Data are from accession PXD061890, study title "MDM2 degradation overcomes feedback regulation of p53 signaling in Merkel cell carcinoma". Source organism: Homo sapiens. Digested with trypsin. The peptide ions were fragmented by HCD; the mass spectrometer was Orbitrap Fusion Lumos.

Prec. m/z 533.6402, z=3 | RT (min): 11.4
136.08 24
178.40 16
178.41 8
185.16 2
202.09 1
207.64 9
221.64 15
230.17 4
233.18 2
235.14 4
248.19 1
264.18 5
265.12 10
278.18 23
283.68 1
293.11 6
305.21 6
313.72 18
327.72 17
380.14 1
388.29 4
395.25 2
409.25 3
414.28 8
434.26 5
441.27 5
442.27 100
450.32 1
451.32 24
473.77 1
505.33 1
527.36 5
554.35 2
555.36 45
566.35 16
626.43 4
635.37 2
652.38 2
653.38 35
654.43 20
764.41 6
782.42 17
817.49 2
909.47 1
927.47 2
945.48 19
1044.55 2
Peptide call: (+304.21)-HLVYESDK(+304.21)
Match probability: 99%
PTMs: a TMTpro tag on the N-terminus and a TMTpro tag on K8; Chemical formula: C60[13C]14H117N13[15N]4O21; Monoisotopic mass: 1597.8961 Da; Protein: Reticulocalbin-1 (RCN1, Q15293); Protein positions: 287-294; Taxon: Homo sapiens
Labelled peaks:
136.08 24 immonium Y
178.40 16 unassigned
178.41 8 unassigned
185.16 2 unassigned
202.09 1 unassigned
207.64 9 unassigned
221.64 15 b1²⁺
230.17 4 unassigned
233.18 2 unassigned
235.14 4 unassigned
248.19 1 unassigned
264.18 5 unassigned
265.12 10 internal YE-CO
278.18 23 b2²⁺
283.68 1 y2²⁺
293.11 6 internal YE
305.21 6 tag ion
313.72 18 unassigned
327.72 17 b3²⁺
380.14 1 internal YES
388.29 4 unassigned
395.25 2 unassigned
409.25 3 b4²⁺
414.28 8 a1
434.26 5 unassigned
441.27 5 unassigned
442.27 100 b1
450.32 1 unassigned
451.32 24 y1
473.77 1 b5²⁺
505.33 1 unassigned
527.36 5 a2
554.35 2 unassigned
555.36 45 b2
566.35 16 y2
626.43 4 a3
635.37 2 y3-H2O
652.38 2 unassigned
653.38 35 y3
654.43 20 b3
764.41 6 y4-H2O
782.42 17 y4
817.49 2 b4
909.47 1 unassigned
927.47 2 y5-H2O
945.48 19 y5
1044.55 2 y6